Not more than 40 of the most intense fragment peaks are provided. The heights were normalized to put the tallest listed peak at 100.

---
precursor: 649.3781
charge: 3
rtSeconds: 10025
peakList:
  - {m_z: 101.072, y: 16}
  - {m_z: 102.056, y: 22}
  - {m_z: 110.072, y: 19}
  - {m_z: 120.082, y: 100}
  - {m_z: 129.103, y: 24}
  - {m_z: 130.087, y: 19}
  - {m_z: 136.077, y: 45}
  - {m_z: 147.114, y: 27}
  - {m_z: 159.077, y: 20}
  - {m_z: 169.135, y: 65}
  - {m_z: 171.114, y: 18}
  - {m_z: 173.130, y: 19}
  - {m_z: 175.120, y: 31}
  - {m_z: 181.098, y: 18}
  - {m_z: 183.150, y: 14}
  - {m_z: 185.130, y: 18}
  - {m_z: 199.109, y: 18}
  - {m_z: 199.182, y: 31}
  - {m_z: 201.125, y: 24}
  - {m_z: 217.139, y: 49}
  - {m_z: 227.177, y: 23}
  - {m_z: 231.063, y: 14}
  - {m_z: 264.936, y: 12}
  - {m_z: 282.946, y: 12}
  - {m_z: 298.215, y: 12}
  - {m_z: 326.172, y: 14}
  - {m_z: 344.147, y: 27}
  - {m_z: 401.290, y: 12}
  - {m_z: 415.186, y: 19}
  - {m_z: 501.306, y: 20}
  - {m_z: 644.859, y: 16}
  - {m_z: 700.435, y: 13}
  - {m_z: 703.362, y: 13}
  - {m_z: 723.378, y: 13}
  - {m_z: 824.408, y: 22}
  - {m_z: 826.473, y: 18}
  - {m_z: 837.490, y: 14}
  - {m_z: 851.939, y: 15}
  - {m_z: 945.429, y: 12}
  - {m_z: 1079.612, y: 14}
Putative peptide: DDIAILLINQHLADLIR - 99%
Modified residues: none | Elemental formula: C87H148N24O26 | Monoisotopic mass: 1945.0997 Da | Mass error: +6.6 ppm | Matched intensity: 18% | Cleavages seen: 7 of 16 | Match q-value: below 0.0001 | Observed mass: 1945.112 Da | Order taken from the database: N9-H11, L12-D14
Interpreted peaks: 101.072 (imm. Q), 110.072 (imm. H), 175.120 (y(1)), 231.063 (b(2)), 344.147 (b(3)), 401.290 (y(3)), 415.186 (b(4)), 700.435 (y(6)), 1079.612 (y(9))

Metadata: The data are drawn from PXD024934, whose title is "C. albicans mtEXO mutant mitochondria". organism=Candida albicans. Recorded for this sample: material: isolated mitochondria; extract: FASP trypsin digest. enzyme=trypsin. The instrument was LTQ Orbitrap Elite, and the fragmentation method was HCD.